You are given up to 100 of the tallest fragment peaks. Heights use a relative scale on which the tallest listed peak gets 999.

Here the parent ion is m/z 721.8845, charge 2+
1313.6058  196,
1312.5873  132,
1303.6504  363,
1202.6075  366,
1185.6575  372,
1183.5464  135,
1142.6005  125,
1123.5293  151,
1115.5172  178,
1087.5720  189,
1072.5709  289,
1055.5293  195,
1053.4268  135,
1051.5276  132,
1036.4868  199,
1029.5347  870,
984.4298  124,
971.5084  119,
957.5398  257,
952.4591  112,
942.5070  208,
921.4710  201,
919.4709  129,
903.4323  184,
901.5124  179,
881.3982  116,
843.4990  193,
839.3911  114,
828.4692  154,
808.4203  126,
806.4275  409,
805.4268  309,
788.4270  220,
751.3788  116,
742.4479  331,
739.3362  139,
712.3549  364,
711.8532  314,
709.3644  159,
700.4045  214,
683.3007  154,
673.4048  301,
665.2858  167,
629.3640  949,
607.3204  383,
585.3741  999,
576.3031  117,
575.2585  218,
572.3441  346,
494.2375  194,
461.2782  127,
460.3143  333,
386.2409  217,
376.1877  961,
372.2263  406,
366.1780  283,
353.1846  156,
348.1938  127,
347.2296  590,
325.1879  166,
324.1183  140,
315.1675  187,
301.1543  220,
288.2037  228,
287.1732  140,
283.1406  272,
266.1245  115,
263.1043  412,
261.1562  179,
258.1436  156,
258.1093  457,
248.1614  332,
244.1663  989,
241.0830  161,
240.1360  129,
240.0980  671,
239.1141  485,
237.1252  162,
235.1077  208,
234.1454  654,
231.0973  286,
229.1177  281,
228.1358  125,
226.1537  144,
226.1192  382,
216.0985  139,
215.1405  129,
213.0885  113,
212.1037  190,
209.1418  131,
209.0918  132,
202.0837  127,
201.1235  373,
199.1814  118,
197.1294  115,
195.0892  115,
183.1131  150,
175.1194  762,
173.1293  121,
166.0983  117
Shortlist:
#1 VGSGLSNQDPTVLR - firm, 99%
Calculated mass: 1441.7525 Da; Precursor error: +1.3 ppm; Cleavages seen: 8 of 13; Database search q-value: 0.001; Neutral mass: 1441.754 Da
Ions assigned:
mz,ion
585.3741,y5+
1029.5347,y9+
175.1194,y1+
226.1192,b3-H2O+
283.1406,b4-H2O+
288.2037,y2+
301.1543,b4+
700.4045,y6+
942.5070,y8+
828.4692,y7+
1142.6005,y10+

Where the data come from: The protease here was trypsin. Spectrometer: Q Exactive.